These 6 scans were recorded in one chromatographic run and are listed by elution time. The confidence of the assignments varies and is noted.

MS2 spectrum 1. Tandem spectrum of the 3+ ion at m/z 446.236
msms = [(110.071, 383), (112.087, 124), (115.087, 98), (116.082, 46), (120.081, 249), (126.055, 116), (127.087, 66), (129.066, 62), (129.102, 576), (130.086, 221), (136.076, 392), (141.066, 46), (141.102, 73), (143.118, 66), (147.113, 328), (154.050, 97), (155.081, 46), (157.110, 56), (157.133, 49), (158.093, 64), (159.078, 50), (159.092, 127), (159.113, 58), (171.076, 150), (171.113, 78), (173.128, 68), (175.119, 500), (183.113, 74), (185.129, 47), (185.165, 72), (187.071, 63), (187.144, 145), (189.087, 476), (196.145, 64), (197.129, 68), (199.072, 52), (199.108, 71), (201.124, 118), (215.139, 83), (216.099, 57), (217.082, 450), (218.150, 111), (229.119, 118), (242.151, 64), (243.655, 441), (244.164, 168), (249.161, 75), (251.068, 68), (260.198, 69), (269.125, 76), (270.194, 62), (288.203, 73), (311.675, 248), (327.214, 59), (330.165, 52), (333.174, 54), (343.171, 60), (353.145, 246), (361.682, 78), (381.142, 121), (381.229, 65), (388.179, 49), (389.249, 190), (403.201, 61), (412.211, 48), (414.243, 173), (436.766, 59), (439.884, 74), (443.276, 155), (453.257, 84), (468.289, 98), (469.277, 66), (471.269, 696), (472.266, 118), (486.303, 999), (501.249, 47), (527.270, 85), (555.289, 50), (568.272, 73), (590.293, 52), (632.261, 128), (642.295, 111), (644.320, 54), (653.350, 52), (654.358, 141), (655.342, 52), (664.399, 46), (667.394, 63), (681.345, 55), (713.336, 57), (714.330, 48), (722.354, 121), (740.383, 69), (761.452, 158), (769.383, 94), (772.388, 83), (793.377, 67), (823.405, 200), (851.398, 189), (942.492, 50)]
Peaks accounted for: {"y1": 175.119, "y2": 288.203, "y3": 389.249, "y4": 486.303, "y4++": 243.655, "y7": 769.383, "b2": 270.194, "b3": 327.214, "b4": 414.243, "b5": 471.269, "b7++": 333.174, "b8": 722.354, "b8++": 361.682, "b9": 851.398, "y1-H2O": 157.110, "y1-NH3": 158.093, "y4-H2O": 468.289, "y4-NH3": 469.277, "y6-H2O": 654.358, "y6-NH3": 655.342, "b2-NH3++": 127.087, "b5-H2O": 453.257, "a9": 823.405, "internal PD[-18.0106]GE": 381.142, "imm R-NH3": 112.087}
Best match: RLGSGPD[-18.0106]GEPTIR
Confidence in the match: 0.75
Other contenders: RLGSGPDGE[-18.0106]PTIR, probability 0.05; something unlisted, probability 0.20
Same sequence; the site is what is uncertain.

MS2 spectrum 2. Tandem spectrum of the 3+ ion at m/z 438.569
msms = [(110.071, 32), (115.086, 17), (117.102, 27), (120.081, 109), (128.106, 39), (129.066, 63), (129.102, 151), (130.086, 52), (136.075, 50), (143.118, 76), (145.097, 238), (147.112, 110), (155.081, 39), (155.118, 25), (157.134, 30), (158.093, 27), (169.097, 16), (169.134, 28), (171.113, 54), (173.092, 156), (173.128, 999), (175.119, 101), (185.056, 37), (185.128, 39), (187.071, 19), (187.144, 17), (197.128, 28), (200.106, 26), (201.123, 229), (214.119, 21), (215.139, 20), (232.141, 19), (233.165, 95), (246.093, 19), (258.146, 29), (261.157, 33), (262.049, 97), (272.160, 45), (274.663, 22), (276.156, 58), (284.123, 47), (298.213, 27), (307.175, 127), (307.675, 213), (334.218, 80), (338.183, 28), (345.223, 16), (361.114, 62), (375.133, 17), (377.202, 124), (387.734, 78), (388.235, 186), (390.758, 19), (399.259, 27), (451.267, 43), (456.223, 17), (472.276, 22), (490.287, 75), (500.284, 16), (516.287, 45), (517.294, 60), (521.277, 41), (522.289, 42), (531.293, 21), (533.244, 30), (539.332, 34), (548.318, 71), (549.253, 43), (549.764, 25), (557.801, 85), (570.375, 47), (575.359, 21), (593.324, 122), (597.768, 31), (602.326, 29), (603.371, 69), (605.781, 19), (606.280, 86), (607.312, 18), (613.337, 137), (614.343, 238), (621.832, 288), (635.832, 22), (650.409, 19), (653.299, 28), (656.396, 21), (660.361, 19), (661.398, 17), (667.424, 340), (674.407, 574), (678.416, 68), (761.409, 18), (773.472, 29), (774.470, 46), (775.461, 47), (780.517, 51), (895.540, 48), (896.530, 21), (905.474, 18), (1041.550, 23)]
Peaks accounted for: {"y1": 175.119, "y2": 338.183, "y3": 451.267, "y4": 548.318, "y4++": 274.663, "y5": 661.398, "y8++": 522.289, "y9++": 557.801, "y10++": 593.324, "y11++": 621.832, "b2": 129.066, "b3": 200.106, "b7": 653.299, "y1-NH3": 158.093, "y4-NH3": 531.293, "imm Y": 136.075}
Best match: AGAAERD[-18.0106]LPLYR
Confidence in the match: 0.20
Other contenders: AGAAE[-18.0106]RDLPLYR, probability 0.20; something unlisted, probability 0.60
Same sequence; the site is what is uncertain.

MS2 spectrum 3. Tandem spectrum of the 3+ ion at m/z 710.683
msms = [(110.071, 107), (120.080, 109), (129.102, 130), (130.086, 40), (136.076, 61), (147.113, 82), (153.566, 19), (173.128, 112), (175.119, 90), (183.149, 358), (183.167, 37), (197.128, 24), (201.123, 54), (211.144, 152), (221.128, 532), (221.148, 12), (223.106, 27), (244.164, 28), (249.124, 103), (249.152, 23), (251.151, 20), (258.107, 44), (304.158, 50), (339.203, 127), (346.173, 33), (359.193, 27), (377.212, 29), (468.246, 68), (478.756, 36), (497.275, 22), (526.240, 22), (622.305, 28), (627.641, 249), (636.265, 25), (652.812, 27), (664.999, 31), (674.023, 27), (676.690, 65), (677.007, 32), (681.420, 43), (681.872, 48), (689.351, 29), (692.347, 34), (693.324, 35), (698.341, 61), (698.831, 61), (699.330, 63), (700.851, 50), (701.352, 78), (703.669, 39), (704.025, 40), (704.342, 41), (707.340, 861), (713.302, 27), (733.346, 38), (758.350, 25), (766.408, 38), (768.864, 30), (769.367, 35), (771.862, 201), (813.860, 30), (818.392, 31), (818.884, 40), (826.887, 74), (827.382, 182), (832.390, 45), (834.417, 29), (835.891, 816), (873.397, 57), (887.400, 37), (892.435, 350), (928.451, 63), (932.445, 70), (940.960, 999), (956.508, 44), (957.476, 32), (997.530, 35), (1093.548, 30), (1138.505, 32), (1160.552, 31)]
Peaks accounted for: {"y1": 175.119, "y3": 377.212, "y12++": 707.340, "y13++": 771.862, "y14++": 835.891, "y15++": 892.435, "y16++": 940.960, "y16+++": 627.641, "b2": 249.124, "b3": 346.173, "y12-NH3++": 698.831, "y14-H2O++": 826.887, "y14-NH3++": 827.382, "y16-NH3++": 932.445, "b6-NH3": 699.330, "a2": 221.128, "precursor-H2O+++": 704.342, "internal PI-CO": 183.149, "internal PI": 211.144, "internal QE": 258.107, "internal PIQ": 339.203, "internal PIQE": 468.246, "imm F": 120.080, "imm Y": 136.076}
Best match: TFPIQEPPSRSYYGETTR as its M+1 isotope
Confidence in the match: 0.90
Bonds covered: 7 of 17

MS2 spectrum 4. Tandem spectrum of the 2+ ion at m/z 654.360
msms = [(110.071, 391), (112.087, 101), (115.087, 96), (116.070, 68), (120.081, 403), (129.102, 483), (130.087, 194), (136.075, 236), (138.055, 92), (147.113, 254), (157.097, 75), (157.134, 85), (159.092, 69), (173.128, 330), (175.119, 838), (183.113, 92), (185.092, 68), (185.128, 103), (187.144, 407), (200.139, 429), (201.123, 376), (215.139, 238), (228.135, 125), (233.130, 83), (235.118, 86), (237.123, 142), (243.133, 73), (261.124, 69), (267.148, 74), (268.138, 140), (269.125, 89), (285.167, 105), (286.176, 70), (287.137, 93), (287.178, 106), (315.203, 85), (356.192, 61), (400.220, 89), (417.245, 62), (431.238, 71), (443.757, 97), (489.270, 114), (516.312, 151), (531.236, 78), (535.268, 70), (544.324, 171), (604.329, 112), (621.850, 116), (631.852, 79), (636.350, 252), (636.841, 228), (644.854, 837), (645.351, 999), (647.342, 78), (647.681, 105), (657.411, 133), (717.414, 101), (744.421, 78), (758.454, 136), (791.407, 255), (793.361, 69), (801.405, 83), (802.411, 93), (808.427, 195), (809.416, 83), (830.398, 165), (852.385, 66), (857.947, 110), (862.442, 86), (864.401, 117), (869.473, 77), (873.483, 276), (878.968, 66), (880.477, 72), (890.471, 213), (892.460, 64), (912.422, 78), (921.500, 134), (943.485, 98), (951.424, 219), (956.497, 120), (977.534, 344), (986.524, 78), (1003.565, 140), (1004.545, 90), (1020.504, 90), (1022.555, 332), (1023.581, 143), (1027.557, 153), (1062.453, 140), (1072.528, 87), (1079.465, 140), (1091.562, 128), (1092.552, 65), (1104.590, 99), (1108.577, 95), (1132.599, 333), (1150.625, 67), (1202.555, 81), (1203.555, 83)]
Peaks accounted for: {"y1": 175.119, "y3": 417.245, "y4": 516.312, "y5": 645.351, "y6": 808.427, "y7": 921.500, "y8": 1022.555, "b2": 285.167, "b6": 791.407, "b7": 890.471, "b8": 1003.565, "b9": 1132.599, "y2-NH3": 287.137, "y3-NH3": 400.220, "y8-H2O": 1004.545, "b2-NH3": 268.138, "b8-NH3": 986.524, "precursor-H2O++": 644.854, "imm R-NH3": 112.087, "imm Y": 136.075}
Best match: QRTLYEVLER as its M+1 isotope
Confidence in the match: 0.99
Bonds covered: 8 of 9

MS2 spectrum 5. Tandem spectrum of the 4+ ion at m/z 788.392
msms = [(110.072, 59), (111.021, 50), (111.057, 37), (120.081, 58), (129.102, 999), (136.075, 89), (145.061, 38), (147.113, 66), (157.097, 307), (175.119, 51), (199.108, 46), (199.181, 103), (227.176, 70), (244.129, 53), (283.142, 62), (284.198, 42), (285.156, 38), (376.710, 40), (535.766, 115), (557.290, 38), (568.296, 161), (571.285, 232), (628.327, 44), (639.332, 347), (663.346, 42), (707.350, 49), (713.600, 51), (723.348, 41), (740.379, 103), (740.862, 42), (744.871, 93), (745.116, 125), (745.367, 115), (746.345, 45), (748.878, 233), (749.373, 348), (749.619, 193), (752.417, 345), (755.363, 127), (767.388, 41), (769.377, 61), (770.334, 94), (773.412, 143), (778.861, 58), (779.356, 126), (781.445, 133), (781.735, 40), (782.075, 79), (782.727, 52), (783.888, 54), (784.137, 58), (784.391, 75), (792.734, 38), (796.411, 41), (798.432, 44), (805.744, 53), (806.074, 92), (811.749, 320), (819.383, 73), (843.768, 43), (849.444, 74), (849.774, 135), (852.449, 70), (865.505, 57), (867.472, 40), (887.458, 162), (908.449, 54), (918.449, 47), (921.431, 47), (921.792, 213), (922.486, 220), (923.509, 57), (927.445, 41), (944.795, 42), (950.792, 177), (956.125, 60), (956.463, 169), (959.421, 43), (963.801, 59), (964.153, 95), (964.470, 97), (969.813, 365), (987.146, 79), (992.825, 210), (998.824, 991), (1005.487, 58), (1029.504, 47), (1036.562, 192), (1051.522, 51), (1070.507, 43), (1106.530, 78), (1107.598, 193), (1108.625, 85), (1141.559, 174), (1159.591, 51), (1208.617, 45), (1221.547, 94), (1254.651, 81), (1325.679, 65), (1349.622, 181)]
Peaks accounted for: {"y1": 147.113, "y7": 849.444, "y13++": 740.862, "y17++": 1005.487, "b7": 746.345, "b11": 1141.559, "b11++": 571.285, "b12": 1254.651, "b19++": 1051.522, "y1-H2O": 129.102, "y10-H2O": 1159.591, "precursor-H2O++++": 783.888, "precursor-NH3++++": 784.137, "imm F": 120.081, "imm Y": 136.075, "precursor-NH3++++ iso1": 784.391}
Best match: KPRCCTGPQGLLPRYSESQAEGQEQLFK
Confidence in the match: 0.85
Other contenders: something unlisted, probability 0.15
Bonds covered: 7 of 27

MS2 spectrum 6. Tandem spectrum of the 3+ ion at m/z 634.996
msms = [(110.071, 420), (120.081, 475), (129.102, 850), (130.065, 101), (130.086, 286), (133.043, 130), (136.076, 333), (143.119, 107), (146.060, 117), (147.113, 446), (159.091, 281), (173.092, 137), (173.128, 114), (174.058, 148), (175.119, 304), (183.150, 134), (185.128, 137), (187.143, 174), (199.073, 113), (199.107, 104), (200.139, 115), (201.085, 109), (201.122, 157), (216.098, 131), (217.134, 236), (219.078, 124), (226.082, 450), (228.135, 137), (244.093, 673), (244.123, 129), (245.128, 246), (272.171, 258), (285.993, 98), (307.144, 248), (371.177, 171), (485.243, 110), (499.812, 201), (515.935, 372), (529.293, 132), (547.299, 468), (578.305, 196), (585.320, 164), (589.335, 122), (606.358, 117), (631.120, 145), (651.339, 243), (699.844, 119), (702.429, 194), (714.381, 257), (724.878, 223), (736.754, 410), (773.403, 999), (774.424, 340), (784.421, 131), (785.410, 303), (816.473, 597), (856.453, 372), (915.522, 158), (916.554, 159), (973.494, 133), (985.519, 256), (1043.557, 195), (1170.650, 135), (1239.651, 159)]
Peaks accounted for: {"y1": 147.113, "y2": 307.144, "y6": 773.403, "y10": 1170.650, "y11++": 651.339, "y12++": 724.878, "b2": 244.093, "y1-H2O": 129.102, "y1-NH3": 130.086, "b2-H2O": 226.082, "a2": 216.098, "imm F": 120.081, "imm C(cam)": 133.043}
Best match: ENLPFMNAVLRNPVC[+57.0215]K as its M+1 isotope
Confidence in the match: 0.90
Bonds covered: 7 of 15

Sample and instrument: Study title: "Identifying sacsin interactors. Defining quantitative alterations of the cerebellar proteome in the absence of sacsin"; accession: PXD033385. The study's record names Homo sapiens and Mus musculus. Digested with trypsin. Fragmented by HCD.